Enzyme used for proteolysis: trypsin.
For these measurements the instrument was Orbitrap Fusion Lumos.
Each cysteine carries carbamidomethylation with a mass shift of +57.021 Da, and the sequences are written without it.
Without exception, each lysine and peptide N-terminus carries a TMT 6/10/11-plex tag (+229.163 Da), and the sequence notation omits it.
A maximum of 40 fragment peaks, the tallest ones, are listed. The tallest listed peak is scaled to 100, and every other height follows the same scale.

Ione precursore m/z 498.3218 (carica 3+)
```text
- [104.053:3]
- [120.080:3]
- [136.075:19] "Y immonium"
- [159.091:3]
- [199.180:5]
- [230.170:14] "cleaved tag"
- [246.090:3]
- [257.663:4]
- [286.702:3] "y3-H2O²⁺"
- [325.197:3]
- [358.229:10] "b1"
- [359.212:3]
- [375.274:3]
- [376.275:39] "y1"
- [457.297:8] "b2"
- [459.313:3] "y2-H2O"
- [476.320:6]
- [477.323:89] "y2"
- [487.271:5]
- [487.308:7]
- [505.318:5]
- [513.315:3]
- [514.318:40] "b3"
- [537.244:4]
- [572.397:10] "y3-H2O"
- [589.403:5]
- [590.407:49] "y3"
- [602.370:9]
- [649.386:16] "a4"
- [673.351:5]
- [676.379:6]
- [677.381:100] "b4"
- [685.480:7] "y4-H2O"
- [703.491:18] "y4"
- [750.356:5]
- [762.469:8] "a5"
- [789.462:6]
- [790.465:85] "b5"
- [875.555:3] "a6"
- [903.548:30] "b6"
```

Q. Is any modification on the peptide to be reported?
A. No, nothing to report.

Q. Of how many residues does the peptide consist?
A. 9 residues long.

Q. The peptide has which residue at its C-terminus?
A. Lysine, K.

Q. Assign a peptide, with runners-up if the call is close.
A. QVGYLLLTK
Posterior probability: 0.99

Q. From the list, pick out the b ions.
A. b1, b2, b3, b4, b5 and b6.

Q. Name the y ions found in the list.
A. y1, y2, y3 and y4.

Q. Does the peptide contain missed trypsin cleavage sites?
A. No missed cleavages.